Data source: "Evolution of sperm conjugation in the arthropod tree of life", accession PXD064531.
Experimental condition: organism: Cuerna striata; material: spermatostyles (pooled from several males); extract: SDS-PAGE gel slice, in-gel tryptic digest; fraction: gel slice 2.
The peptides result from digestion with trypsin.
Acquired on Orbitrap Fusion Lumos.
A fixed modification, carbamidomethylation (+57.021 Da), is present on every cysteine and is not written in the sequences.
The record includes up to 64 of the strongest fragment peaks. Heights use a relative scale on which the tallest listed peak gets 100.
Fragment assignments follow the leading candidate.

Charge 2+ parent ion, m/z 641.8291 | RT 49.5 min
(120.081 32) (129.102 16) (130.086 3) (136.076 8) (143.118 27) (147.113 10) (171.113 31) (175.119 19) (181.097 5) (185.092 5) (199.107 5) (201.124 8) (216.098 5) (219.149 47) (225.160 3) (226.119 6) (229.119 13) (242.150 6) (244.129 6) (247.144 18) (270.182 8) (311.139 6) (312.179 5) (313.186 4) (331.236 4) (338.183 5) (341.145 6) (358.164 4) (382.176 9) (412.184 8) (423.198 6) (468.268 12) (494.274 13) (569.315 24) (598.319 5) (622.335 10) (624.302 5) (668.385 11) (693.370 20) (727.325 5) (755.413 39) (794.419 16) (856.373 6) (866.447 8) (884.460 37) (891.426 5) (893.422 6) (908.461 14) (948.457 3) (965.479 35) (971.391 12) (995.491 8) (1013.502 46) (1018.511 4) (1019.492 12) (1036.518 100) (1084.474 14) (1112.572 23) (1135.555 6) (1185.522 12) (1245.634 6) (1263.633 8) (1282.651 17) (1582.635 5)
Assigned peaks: 175.119 (y1 +R), 338.183 (y2 +Y), 494.274 (y4 +GV), 622.335 (y5 +Q), 693.370 (y6 +A), 794.419 (y7 +T), 908.461 (y8 +N), 965.479 (y9 +G), 1036.518 (y10 +A), 247.144 (b2 +FV), 891.426 (y8-17), 948.457 (y9-17), 1018.511 (y10-18), 1019.492 (y10-17), 219.149 (a2), 1282.651 (prec), 216.098 (int(NT)), 120.081 (immonium F), 136.076 (immonium Y)
Possible peptides:
1. FVAGNTAQGVYR, firm
Elemental formula: C57H87N17O17 | Error: -2.3 ppm | Intensity explained: 43% | Residues whose order the peaks leave open: F1-V2, G9-V10
Probably mixed in: GIVEESVTGVHR (2+, m/z 641.84): 171.113 (b2), 270.182 (b3), 312.179 (y2), 468.268 (y4), 569.315 (y5), 668.385 (y6), 755.413 (y7), 884.460 (y8), 1013.502 (y9), 1112.572 (y10)